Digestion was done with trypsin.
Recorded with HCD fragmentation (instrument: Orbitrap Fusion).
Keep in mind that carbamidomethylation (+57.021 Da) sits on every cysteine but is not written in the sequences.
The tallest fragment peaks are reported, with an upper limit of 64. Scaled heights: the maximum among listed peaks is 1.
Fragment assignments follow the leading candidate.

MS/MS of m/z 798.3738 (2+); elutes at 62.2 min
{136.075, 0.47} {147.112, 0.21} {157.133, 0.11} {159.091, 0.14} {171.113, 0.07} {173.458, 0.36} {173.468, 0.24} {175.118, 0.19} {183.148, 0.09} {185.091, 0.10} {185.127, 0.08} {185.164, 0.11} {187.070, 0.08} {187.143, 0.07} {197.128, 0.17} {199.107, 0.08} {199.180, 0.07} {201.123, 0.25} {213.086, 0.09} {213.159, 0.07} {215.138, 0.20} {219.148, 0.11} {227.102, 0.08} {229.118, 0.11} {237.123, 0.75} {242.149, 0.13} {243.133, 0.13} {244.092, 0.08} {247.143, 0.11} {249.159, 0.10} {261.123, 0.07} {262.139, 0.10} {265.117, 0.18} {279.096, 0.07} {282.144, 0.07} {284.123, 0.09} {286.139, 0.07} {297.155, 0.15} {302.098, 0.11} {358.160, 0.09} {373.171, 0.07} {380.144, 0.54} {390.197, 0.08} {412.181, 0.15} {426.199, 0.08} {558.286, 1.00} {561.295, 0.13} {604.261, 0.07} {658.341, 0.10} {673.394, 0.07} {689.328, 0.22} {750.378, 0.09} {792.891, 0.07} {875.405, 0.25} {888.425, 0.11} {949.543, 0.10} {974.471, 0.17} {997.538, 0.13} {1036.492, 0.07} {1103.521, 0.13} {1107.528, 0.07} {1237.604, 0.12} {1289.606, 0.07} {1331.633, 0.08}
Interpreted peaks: 147.112: y1, 262.139: y2, 390.197: y3, 558.286: y5, 689.328: y6, 875.405: y7, 974.471: y8, 1103.521: y9, 1331.633: y11, 265.117: b2, 380.144: b3, 373.171: y3-NH3, 604.261: b5-H2O, 237.123: a2, 201.123: internal DL-CO, 215.138: internal LE-CO, 229.118: internal DL, 243.133: internal LE, 244.092: internal QD, 279.096: internal YD, 297.155: internal PAQ, 358.160: internal DLE, 412.181: internal PAQD, 136.075: immonium Y, 159.091: immonium W
Likeliest peptide: TYDLEVWMPAQDK, probability 99%
Modifications: none; Formula: C72H106N16O23S; Monoisotopic mass: 1594.7337 Da; Explained intensity: 58%; Bond coverage: 10 of 12; Precursor neutral mass: 1594.733 Da